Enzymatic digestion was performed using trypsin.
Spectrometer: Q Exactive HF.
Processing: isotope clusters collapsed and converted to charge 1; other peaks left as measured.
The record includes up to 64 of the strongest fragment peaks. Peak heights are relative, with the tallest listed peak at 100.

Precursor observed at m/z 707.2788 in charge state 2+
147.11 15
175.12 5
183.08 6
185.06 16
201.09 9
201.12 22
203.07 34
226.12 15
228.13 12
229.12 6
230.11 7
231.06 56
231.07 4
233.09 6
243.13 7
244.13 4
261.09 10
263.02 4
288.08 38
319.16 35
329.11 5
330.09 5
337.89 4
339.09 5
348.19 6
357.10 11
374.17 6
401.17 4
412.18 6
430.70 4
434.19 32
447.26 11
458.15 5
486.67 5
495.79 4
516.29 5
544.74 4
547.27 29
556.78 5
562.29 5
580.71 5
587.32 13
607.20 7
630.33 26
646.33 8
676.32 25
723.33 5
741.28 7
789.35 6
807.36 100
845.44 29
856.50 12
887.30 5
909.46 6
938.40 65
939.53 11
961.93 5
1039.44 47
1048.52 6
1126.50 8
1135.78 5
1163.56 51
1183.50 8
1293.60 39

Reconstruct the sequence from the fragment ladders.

Neutral precursor mass: 1412.543 Da, from m/z 707.2788 at charge 2+.

y ladder as read from the C-terminus, with water plus a proton (19.018) as the base:
y1 147.11: +128.09 = K
y3 319.16: +172.05 = a gap that may be D + G (this step gives no order)
y4 434.19: +115.03 = D
y5 547.27: +113.08 = L/I
y6 676.32: +129.05 = E
y7 807.36: +131.04 = M
y8 938.40: +131.04 = M
y9 1039.44: +101.04 = T
y11 1183.50: +144.06 = a gap that may be G + S (this step gives no order)
Whole peptide (MH+) minus the last y ion: 230.05 = tentatively D + D

With a proton (1.007) as the starting point, the b ladder from the N-terminus reads:
b2 231.06: +230.05 = tentatively D + D
b3 288.08: +57.02 = G
b ion 607.20: +319.12 = a gap, left open

Between the cleavages of b 288.08 and y 1039.44, by the precursor mass: 87.04 = S

From these steps alone: <230.05>GSTMMELD<172.05>K. Any L could be I.

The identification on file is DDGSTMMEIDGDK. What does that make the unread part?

230.05: DD, 230.054 by calculation
172.05: GD, 172.048 by calculation
Calculated mass 1412.544 Da; observed 1412.543 Da.

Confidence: 99%
Ions assigned: y(1) (147.11) | y(3) (319.16) | y(4) (434.19) | y(5) (547.27) | y(6) (676.32) | y(7) (807.36) | y(8) (938.40) | y(9) (1039.44) | y(11) (1183.50) | b(2) (231.06) | b(3) (288.08) | b(6) (607.20) | y(2)-18 (244.13) | y(7)-18 (789.35) | b(4)-18 (357.10) | b(5)-18 (458.15) | a(2) (203.07) | internal ID-28 (201.12) | internal ID (229.12) | internal TM (233.09) | internal EI (243.13) | internal ME (261.09) | internal MEI (374.17) | internal IDGD (401.17)